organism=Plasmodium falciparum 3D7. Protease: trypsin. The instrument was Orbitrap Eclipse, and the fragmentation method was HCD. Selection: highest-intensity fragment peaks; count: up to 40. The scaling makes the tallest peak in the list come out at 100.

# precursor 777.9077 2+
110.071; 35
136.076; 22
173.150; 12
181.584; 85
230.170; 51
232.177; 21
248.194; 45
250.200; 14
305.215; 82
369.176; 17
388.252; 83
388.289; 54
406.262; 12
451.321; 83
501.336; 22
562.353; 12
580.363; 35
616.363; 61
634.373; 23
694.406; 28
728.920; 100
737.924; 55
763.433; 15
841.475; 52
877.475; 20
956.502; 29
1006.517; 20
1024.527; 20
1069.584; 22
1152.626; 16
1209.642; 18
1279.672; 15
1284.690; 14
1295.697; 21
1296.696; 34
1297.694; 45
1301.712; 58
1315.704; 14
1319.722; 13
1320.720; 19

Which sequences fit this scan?
  [TMTpro]-T[Phospho]LDFNEK[TMTpro], 99%

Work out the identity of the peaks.
728.920,prec-H3PO4++
451.321,y1
305.215,tag ion
616.363,b3-H3PO4
841.475,y4
580.363,y2
956.502,y5
694.406,y3
1069.584,y6
501.336,b2-H3PO4
1006.517,b6-H3PO4
877.475,b5-H3PO4
763.433,b4-H3PO4
562.353,y2-H2O